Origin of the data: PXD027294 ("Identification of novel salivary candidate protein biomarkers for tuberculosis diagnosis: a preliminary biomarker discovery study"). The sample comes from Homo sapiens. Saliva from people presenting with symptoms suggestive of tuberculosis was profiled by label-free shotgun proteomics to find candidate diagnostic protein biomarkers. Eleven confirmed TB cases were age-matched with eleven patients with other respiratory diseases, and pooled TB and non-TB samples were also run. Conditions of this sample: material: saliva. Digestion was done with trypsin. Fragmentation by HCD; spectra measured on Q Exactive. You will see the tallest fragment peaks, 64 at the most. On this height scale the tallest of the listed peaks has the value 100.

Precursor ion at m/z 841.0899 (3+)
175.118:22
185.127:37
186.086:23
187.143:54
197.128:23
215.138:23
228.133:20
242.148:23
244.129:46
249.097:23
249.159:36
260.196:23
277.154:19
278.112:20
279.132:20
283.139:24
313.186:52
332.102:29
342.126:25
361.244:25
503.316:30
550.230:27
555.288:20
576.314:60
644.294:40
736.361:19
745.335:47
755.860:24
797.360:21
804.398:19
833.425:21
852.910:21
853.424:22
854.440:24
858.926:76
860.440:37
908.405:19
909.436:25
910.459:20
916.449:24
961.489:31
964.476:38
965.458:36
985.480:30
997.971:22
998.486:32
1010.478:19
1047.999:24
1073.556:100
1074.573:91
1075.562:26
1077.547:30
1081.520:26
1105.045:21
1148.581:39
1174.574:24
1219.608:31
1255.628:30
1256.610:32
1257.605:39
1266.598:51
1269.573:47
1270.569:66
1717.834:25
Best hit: AIQLTYN(deam)PDESSKPNMIDAATLK - probable, 85%
Mods: deamidation on N7; Calculated mass: 2520.2418 Da; Precursor error: +2.4 ppm; Matched intensity: 20%; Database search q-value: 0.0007; Source protein: Fibrinogen gamma chain (FGG, P02679); Species: Homo sapiens; Measured neutral mass: 2520.248 Da; Residues whose order the peaks leave open: A1-I2, L4-T5, P8-K13, P14-D18, L22-K23
Ions assigned: 260.196 y2+, 361.244 y3+, 503.316 y5+, 1073.556 y10+, 858.926 y16++, 916.449 y17++, 997.971 y18++, 1105.045 y20++, 185.127 b2+, 313.186 b3+